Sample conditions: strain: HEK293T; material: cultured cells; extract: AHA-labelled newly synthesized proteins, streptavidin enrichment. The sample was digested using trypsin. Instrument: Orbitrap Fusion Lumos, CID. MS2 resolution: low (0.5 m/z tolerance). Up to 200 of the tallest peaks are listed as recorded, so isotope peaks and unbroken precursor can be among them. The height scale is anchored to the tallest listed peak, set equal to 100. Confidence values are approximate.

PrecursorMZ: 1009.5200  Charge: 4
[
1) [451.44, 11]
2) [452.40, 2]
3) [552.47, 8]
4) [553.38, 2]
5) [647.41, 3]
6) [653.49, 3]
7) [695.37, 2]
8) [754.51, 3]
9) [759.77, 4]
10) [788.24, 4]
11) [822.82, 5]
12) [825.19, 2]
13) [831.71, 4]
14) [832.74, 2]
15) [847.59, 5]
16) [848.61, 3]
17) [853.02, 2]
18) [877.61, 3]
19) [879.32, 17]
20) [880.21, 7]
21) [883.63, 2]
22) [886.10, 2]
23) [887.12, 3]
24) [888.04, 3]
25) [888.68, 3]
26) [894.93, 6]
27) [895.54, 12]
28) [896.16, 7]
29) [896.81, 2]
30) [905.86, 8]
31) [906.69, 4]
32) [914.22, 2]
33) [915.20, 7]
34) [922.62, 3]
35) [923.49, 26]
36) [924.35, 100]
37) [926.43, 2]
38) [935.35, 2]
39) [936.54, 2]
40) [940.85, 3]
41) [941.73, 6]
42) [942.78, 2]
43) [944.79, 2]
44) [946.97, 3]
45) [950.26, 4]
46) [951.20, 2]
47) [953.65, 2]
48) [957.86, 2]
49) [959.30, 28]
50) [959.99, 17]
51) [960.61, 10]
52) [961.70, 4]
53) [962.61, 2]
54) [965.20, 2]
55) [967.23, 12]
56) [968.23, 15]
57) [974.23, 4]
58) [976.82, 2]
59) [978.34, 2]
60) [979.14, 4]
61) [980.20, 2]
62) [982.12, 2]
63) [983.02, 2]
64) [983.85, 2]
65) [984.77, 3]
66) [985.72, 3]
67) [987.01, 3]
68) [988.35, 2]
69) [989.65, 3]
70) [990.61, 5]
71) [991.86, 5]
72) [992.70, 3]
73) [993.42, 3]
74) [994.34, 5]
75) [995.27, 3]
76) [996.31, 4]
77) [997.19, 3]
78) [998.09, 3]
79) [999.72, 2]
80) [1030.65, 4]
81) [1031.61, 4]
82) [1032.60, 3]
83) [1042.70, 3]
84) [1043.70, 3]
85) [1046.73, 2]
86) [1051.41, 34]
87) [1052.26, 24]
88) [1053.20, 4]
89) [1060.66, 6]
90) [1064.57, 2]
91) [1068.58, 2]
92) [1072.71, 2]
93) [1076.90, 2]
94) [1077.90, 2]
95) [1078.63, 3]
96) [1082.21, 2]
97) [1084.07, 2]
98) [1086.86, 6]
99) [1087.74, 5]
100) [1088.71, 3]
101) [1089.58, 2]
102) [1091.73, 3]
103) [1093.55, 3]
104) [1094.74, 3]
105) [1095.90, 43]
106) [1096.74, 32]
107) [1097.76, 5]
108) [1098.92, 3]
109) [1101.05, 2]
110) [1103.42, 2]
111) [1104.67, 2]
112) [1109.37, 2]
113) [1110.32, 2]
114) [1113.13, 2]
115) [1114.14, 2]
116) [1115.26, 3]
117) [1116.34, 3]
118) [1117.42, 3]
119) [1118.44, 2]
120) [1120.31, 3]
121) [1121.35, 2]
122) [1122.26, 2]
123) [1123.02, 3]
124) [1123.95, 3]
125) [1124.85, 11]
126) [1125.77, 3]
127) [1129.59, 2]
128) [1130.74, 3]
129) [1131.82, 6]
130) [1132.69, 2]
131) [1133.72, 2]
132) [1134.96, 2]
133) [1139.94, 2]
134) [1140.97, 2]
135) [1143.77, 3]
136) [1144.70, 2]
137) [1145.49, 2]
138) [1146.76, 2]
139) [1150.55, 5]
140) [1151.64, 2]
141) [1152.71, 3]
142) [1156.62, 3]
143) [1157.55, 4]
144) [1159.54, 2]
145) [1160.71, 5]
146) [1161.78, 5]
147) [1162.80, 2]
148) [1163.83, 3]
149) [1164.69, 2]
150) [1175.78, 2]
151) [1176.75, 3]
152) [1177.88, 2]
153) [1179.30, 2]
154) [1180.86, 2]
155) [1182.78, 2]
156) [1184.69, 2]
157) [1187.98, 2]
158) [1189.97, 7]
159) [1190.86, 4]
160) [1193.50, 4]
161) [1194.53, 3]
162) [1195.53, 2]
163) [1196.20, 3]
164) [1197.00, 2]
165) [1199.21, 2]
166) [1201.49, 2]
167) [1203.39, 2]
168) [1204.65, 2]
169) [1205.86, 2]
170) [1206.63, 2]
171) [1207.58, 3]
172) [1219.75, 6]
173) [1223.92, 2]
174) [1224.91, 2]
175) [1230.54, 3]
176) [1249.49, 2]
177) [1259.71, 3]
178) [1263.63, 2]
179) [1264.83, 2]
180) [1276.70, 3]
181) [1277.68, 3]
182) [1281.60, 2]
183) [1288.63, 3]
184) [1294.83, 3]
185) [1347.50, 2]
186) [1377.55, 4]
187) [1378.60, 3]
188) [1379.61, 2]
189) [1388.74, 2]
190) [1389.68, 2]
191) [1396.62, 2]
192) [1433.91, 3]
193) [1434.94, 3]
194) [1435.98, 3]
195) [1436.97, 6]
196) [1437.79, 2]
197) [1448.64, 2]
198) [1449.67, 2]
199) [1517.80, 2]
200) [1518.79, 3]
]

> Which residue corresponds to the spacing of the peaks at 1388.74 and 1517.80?
The two peaks differ by 129.06; this matches glutamate (E), residue mass 129.04.

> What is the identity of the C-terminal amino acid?
Lysine [K].

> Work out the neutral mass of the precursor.
It is 4034.051 Da, since (m/z − 1.00728) × 4 gives that value.

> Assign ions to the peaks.
451.44 = y1 +K[+304.2071], 552.47 = y2 +T, 653.49 = y3 +T, 754.51 = y4 +T, 883.63 = y5 +E, 1030.65 = y6 +F, 959.30 = y15++, 647.41 = b3 +[+304.2071]-ENV, 847.59 = b5 +SI, 960.61 = b6 +L, 1031.61 = b7 +A, 1160.71 = b8 +E, 1388.74 = b10 +DL, 1517.80 = b11 +E, 967.23 = b16++, 1051.41 = b18-H2O++, 923.49 = y14++ or b15++, 1095.90 = b19++ or y18++, 452.40 = y1 13C, 553.38 = y2 13C, 848.61 = b5 13C, 961.70 = b6 13C, 1032.60 = b7 13C, 1389.68 = b10 13C

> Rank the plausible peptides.
[+304.2071]-ENVSILAEDLEGSLASSVAGPNSESMIFETTTK[+304.2071]
Estimated confidence: 0.99